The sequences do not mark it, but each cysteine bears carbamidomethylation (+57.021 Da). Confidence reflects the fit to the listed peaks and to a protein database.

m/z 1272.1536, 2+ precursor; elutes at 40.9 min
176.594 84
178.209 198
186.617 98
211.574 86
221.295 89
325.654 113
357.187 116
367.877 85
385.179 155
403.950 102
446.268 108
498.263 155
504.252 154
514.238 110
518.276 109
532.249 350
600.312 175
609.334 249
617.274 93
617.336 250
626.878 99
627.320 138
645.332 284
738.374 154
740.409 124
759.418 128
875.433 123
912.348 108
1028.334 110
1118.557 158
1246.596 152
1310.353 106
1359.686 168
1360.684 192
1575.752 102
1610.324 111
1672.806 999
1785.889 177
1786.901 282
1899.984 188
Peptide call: IFGGGGGVILPSEIEELHEYGITR [90%]
Modified residues: none | Chemical formula: C115H179N29O36 | Theoretical neutral mass: 2542.3068 Da | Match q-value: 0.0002 | Source protein: Fused isobutyryl-CoA mutase (icmF, A5FHG1) | Protein's organism: Flavobacterium johnsoniae | Observed mass: 2542.293 Da
Assignments: 357.187 b4-H2O, 446.268 y4, 609.334 y5, 617.336 a8, 627.320 b8-H2O, 645.332 b8, 738.374 y6, 740.409 b9-H2O, 875.433 y7, 1246.596 y10, 1359.686 y11, 1360.684 y11 iso1, 1575.752 y13, 1672.806 y14, 1785.889 y15, 1786.901 y15 iso1

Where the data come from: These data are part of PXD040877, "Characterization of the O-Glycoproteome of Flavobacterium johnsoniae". The sample under study is from Flavobacterium johnsoniae UW101. The sample: strain: UW101; material: soluble fraction; extract: SDS-PAGE gel bands, trypsin digest. Digestion protease: trypsin. Acquired on Orbitrap Fusion Lumos.